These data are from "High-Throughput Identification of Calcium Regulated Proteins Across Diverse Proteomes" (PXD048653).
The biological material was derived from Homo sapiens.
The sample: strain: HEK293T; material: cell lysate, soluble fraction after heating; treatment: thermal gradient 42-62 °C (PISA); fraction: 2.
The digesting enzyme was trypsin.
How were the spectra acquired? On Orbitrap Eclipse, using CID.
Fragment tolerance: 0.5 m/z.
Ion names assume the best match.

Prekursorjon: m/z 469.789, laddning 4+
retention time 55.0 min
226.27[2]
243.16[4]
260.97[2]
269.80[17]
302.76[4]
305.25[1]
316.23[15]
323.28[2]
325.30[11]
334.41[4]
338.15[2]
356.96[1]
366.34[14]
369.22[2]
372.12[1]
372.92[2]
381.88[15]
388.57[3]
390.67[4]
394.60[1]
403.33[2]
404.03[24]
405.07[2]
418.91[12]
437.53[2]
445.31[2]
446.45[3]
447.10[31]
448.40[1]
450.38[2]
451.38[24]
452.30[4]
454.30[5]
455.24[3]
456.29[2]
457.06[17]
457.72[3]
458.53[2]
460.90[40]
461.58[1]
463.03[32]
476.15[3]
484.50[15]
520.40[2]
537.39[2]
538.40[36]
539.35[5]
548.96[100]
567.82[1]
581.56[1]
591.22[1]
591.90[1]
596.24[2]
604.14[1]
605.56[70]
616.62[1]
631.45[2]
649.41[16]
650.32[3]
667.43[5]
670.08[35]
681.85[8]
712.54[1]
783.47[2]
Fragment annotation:
269.80,y2(2+)
334.41,y3(2+)
381.88,y4-H2O(2+)
418.91,b2(2+)
451.38,y1
452.30,y1 M+1
484.50,b3(2+)
538.40,y2
539.35,y2 M+1
548.96,b4(2+)
605.56,b5(2+)
649.41,y3-H2O
650.32,y3-H2O M+1
667.43,y3
670.08,b6(2+)
Rank 1: [TMTpro]-K[TMTpro]VMELESK[TMTpro] (99%)
Modified residues: a TMTpro tag on the N-terminus, a TMTpro tag on K1 and a TMTpro tag on K8
Formula: C65[13C]21H149N13[15N]6O23S
Theoretical neutral mass: 1875.1321 Da
Backbone bonds with an ion: 6 of 7
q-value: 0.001
Neutral mass: 1875.127 Da